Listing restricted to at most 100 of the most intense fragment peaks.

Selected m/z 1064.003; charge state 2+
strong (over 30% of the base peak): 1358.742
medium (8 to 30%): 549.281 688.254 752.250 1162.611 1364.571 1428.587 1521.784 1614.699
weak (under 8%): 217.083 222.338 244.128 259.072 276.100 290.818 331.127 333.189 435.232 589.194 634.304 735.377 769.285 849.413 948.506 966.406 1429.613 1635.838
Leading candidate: IAASGLSVSEM(ox)VC(cam)TAWDSAR
Certainty: fairly high, 90%
Modifications: oxidation on M11 and carbamidomethylation on C13 | Formula: C88H143N25O32S2 | From protein: Catalase-peroxidase (katG, B1XK45) | Protein positions: 457-476 | Observed mass: 2125.991 Da | Order not shown by the fragments: I1-L6, S7-V8, S9-V12, C13-A15, W16-D17, S18-R20
Peak assignments:
- y3, 333.189
- y5, 634.304
- y8, 966.406
- y12, 1428.587
- y14, 1614.699

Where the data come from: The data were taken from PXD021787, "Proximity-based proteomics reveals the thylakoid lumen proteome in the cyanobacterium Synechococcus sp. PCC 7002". Species in the dataset: Synechococcus sp. and Picosynechococcus sp. PCC 7002. The sample: strain: PCC 7002; material: cells; medium: A+ medium, 37 °C, continuous light; treatment: biotin-phenol 2.5 mM 30 min then H2O2 10 mM 1 min (APEX2 labelling); extract: streptavidin enrichment of biotinylated proteins, on-bead trypsin digest. Enzyme: trypsin. Data were collected on Q Exactive HF-X. The software merged each recognised isotope cluster into one peak at charge 1.